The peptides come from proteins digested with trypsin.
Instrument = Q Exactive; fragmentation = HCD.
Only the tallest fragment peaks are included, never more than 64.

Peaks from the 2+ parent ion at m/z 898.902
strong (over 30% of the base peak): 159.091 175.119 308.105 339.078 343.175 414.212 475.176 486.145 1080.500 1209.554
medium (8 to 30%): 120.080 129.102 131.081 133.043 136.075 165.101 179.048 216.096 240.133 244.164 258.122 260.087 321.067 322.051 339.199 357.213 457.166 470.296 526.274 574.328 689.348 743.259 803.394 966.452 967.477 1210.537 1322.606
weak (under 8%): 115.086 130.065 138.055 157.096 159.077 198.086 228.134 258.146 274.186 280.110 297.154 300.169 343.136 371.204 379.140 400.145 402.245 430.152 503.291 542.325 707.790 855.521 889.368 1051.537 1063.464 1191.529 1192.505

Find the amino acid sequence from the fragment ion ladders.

Precursor neutral mass is 1795.789 Da (m/z 898.902, charge state 2+).

The y ladder begins at 19.018 (water plus a proton) and is read from the C-terminus:
y1 175.119: +156.101 = R
y2 274.186: +99.067 = V
y3 402.245: +128.059 = Q
y4 503.291: +101.046 = T
y5 574.328: +71.037 = A
y6 689.348: +115.020 = D
y7 803.394: +114.046 = N
y8 966.452: +163.058 = Y
y9 1080.500: +114.048 = N
y10 1209.554: +129.054 = E
Whole peptide (MH+) minus the last y ion: 587.24 = a gap, not read here

b series, read from the N-terminus, starting from a proton (1.007):
b1 159.077: +158.070 = T with the terminal +57.02
b2 216.096: +57.019 = G
b(n) 475.176: +259.080 = perhaps C(+57.02) + V, or M + Q (order unknown)

From b 475.176, y 1209.554 and the neutral mass: 113.07 = L/I

Partial sequence: (+57.02)-TG[259.080]LENYNDATQVR. I and L are not distinguished.

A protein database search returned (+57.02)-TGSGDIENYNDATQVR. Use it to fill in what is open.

- SGD: calculated 259.080, observed 259.080
Its calculated mass is 1795.797 Da, and the precursor gives 1795.789.

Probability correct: 85%
Identified fragments: 175.119 is y1 | 274.186 is y2 | 402.245 is y3 | 503.291 is y4 | 574.328 is y5 | 689.348 is y6 | 803.394 is y7 | 966.452 is y8 | 1080.500 is y9 | 1209.554 is y10 | 159.077 is b1 | 216.096 is b2 | 475.176 is b5 | 1063.464 is y9-NH3 | 1191.529 is y10-H2O | 1192.505 is y10-NH3 | 198.086 is b2-H2O | 457.166 is b5-H2O | 131.081 is a1 | 260.087 is SGD internal | 136.075 is immonium Y